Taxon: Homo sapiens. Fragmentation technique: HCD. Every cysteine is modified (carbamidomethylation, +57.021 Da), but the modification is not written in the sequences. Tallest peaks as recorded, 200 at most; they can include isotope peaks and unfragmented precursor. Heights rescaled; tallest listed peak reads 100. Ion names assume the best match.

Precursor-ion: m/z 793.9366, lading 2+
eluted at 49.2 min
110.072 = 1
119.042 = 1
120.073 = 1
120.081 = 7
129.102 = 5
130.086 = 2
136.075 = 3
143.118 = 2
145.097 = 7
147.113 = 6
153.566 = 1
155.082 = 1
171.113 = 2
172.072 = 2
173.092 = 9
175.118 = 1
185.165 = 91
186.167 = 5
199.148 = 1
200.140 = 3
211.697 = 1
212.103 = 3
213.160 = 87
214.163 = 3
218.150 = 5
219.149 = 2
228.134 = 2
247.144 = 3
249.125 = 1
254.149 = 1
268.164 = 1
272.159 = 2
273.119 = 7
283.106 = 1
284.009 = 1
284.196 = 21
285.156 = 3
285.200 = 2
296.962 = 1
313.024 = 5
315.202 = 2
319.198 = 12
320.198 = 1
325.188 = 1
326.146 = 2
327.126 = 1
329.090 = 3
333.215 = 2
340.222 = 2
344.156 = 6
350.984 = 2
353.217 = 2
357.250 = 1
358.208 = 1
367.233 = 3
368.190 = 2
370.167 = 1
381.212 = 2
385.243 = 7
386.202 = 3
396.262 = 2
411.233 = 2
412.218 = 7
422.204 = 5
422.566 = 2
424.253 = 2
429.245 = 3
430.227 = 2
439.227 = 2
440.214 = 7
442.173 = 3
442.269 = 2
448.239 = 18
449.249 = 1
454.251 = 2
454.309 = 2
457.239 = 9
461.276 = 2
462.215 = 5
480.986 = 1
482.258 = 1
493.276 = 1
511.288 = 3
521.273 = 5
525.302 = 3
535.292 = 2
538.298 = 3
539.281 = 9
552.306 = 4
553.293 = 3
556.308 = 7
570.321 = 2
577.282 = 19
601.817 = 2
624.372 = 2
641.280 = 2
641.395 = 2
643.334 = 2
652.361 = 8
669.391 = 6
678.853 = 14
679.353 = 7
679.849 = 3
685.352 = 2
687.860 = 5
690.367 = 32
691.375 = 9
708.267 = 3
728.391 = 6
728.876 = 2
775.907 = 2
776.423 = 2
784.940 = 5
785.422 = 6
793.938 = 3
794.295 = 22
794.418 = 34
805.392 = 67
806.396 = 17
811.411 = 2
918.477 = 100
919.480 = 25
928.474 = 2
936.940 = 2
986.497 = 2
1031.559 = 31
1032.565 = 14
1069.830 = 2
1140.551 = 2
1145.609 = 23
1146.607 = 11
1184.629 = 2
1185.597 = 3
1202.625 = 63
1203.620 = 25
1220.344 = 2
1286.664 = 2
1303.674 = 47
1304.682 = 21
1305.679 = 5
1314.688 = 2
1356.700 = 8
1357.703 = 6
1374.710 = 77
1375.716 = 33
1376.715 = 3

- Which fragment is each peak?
  147.113 y1, 218.150 y2, 319.198 y3, 448.239 y4, 577.282 y5, 690.367 y6, 805.392 y7, 918.477 y8, 1031.559 y9, 1145.609 y10, 1202.625 y11, 601.817 y11++, 1303.674 y12, 1374.710 y13, 687.860 y13++, 213.160 b2, 284.196 b3, 385.243 b4, 442.269 b5, 556.308 b6, 669.391 b7, 129.102 y1-H2O, 130.086 y1-NH3, 200.140 y2-H2O, 430.227 y4-H2O, 1185.597 y11-NH3, 643.334 y12-H2O++, 1356.700 y13-H2O, 678.853 y13-H2O++, 728.391 y14-H2O++, 728.876 y14-NH3++, 367.233 b4-H2O, 424.253 b5-H2O, 538.298 b6-H2O, 539.281 b6-NH3, 652.361 b7-NH3, 185.165 a2, 357.250 a4, 641.395 a7, 785.422 parent-NH3++, 793.938 parent++, 143.118 internal VA-CO, 145.097 internal AT-CO, 155.082 internal AT-H2O, 171.113 internal VA, 172.072 internal GN, 173.092 internal AT, 228.134 internal NL, 254.149 internal VAT-H2O, 272.159 internal VAT, 273.119 internal TGN, 285.156 internal GNL, 344.156 internal ATGN, 386.202 internal TGNL, 186.167 a2 isotope, 214.163 b2 isotope, 285.200 b3 isotope, 320.198 y3 isotope, 679.353 y13-H2O++ isotope, 679.849 y13-H2O++ 2nd isotope, 691.375 y6 isotope, 806.396 y7 isotope, 919.480 y8 isotope, 1032.565 y9 isotope, 1146.607 y10 isotope, 1203.620 y11 isotope, 1304.682 y12 isotope, 1305.679 y12 2nd isotope, 1357.703 y13-H2O isotope, 1375.716 y13 isotope, 1376.715 y13 2nd isotope

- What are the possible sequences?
  LVATGNLLDLEETAK, 0.99

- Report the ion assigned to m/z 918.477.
  m/z 918.477 is due to y8, that is, the last 8 residues (LDLEETAK), charge 1+.

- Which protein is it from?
  Low density lipoprotein receptor adapter protein 1 (LDLRAP1, Q5SW96), residues 206 to 220.

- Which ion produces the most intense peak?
  The peak at m/z 918.477 is y8: the last 8 residues (LDLEETAK), charge 1+.

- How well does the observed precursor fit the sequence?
  The theoretical value, m/z 793.9354, yields a relative error of +1.5 ppm.